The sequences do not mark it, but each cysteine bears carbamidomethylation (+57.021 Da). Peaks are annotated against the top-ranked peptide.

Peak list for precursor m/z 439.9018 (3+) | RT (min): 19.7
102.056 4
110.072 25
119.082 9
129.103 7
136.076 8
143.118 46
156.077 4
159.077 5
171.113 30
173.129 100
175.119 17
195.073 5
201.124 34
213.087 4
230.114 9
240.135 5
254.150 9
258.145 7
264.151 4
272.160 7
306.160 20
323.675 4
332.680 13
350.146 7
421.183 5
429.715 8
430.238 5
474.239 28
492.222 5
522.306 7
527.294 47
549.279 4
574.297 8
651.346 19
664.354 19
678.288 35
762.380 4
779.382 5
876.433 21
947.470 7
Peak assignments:
m/z 173.129: SI-CO internal
m/z 527.294: y5
m/z 143.118: a2
m/z 201.124: SI internal
m/z 171.113: b2
m/z 474.239: y9²⁺
m/z 110.072: immonium H
m/z 876.433: y8
m/z 664.354: y6
m/z 175.119: y1
m/z 332.680: y6²⁺
m/z 254.150: ASI-H2O internal
m/z 429.715: y8-H2O²⁺
m/z 574.297: y11²⁺
m/z 258.145: b3
m/z 272.160: ASI internal
m/z 350.146: PDH internal
m/z 947.470: y9
m/z 240.135: b3-H2O
m/z 430.238: y4
m/z 779.382: y7
m/z 421.183: APDH internal
m/z 159.077: AS internal
m/z 213.087: PD internal
m/z 264.151: y5²⁺
m/z 323.675: y6-H2O²⁺
Call: VASIAPDHPGPTR
Certainty: very high, 99%
Competing matches: n/a
PTMs: none; Molecular formula: C57H92N18O18; Theoretical neutral mass: 1316.6837 Da; Intensity explained: 77%; Bonds covered: 9 of 12; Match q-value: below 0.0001; Protein match: Uncharacterized protein (Pden_2052, A1B3Q0); Precursor neutral mass: 1316.684 Da

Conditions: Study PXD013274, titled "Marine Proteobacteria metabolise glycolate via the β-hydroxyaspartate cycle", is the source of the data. The analysed material came from Paracoccus denitrificans PD1222. Mid-exponential cells in minimal medium with succinate or glycolate; SDS lysis with heat and sonication, TCEP reduction, iodoacetamide alkylation, SP3 cleanup, trypsin digestion, C18 desalting; LC-MS/MS on Q Exactive. Digestion of the proteins employed trypsin. Instrument of acquisition: Q Exactive.